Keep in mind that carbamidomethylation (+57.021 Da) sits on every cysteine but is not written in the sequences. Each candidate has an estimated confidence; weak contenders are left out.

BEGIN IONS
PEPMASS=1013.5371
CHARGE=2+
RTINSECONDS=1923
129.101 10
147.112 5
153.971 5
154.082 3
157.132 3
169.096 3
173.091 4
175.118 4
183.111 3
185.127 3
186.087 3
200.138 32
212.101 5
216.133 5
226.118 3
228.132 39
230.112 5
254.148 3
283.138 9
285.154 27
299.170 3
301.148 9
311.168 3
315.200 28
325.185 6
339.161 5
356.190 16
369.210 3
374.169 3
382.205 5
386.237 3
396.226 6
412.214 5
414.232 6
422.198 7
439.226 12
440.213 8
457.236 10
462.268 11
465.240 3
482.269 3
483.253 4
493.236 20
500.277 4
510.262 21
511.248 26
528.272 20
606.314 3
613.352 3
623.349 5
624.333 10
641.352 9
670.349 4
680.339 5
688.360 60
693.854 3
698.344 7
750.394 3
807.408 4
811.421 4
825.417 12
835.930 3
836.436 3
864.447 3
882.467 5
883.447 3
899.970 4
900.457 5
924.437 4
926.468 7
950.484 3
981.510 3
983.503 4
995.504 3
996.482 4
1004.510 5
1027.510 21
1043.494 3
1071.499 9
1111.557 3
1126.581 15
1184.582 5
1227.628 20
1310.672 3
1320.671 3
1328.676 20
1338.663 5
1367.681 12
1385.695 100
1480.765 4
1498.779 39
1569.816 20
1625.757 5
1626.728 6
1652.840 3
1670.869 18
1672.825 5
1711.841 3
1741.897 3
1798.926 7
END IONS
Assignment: NLGATAIGTTVTTHPEFPAK (confident)
Modifications: none
Matched intensity: 77%
Neutral mass: 2025.060 Da
Termini: one end was not made by the enzyme
Order not shown by the fragments: N1-L2, P15-E16, P18-A19
Matched peaks:
- y1, 147.112
- y3, 315.200
- y4, 462.268
- y6, 688.360
- y7, 825.417
- y8, 926.468
- y9, 1027.510
- y10, 1126.581
- y11, 1227.628
- y12, 1328.676
- y13, 1385.695
- y14, 1498.779
- y15, 1569.816
- y16, 1670.869
- y16^2, 835.930
- y17, 1741.897
- y18, 1798.926
- y18^2, 899.970
- b2, 228.132
- b3, 285.154
- b4, 356.190
- b5, 457.236
- b6, 528.272
- b7, 641.352
- b17, 1711.841
- y1-H2O, 129.101
- y6-H2O, 670.349
- y7-H2O, 807.408
- y12-H2O, 1310.672
- y13-H2O, 1367.681
- y14-H2O, 1480.765
- y16-H2O, 1652.840
- b4-NH3, 339.161
- b5-H2O, 439.226
- b5-NH3, 440.213
- b6-H2O, 510.262
- b6-NH3, 511.248
- b7-H2O, 623.349
- b7-NH3, 624.333
- b10-H2O, 882.467
- b10-NH3, 883.447
- b14-H2O, 1320.671
- a2, 200.138
- a6, 500.277
- int. AI-CO, 157.132
- int. PA, 169.096
- int. AT, 173.091
- int. AI, 185.127
- int. GAT-H2O, 212.101
- int. GAT, 230.112
- int. GATA, 301.148
- int. PEF, 374.169
- y16^2 M+1, 836.436

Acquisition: Sample conditions: organism: human gut metagenome; material: feces (ex vivo cultured gut microbiota). Digestion was done with trypsin. MS/MS on Orbitrap Exploris 480, fragmentation by HCD.